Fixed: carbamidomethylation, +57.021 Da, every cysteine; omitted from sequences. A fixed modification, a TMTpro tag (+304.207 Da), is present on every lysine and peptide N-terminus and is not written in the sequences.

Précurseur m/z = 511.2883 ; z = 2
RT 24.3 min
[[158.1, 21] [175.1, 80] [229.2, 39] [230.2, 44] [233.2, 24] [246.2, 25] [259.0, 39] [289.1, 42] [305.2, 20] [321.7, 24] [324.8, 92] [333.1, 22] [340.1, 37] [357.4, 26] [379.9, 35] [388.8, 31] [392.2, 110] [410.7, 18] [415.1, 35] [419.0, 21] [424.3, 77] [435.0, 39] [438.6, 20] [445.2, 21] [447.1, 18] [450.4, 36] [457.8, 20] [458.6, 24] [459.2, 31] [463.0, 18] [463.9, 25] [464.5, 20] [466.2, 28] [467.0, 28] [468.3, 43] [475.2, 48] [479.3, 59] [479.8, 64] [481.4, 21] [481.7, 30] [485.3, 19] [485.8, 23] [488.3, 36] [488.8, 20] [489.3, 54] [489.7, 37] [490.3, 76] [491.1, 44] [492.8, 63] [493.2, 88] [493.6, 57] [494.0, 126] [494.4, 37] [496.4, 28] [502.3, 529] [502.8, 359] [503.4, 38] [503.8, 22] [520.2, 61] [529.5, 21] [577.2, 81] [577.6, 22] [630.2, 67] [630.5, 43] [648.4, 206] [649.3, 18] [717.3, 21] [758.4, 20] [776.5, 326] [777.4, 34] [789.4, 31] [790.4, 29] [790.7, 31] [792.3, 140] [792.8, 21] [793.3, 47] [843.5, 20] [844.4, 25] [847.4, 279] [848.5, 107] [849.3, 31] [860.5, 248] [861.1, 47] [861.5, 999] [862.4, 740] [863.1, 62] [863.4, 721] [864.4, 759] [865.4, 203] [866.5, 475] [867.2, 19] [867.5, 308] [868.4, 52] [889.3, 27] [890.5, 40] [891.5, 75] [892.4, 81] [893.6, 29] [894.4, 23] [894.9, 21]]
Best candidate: SQGAQAR
Confidence in the match: very high, 98%
Modifications: only the fixed ones | Formula: C35[13C]7H73N13[15N]2O14 | Calculated monoisotopic mass: 1020.5637 Da | Mass error: -1.6 ppm | Bond coverage: 6 of 6 | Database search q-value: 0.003 | Measured neutral mass: 1020.562 Da | Order not fixed by the main ion series: none
Ion assignments: y1-NH3 (158.1); y1 (175.1); y2-NH3 (229.2); y2 (246.2); b1 (392.2); y4 (445.2); y5-NH3 (485.3); b2 (520.2); b3 (577.2); b4 (648.4); b4 13C (649.3); b5 (776.5); b5 13C (777.4); b6 (847.4); b6 13C (848.5)

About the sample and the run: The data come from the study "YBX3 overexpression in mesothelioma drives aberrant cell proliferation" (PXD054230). The specimen is from Homo sapiens. The sample: material: cultured cells; extract: OOPS interface (RNA-bound proteins); mixed conditions: mesothelioma patient-derived cell lines 7T, 8T, 13T and healthy primary control cells. Proteolysis was carried out with trypsin. Acquired on Orbitrap Fusion Lumos with CID. Expect fragment mass errors of up to 0.5 m/z.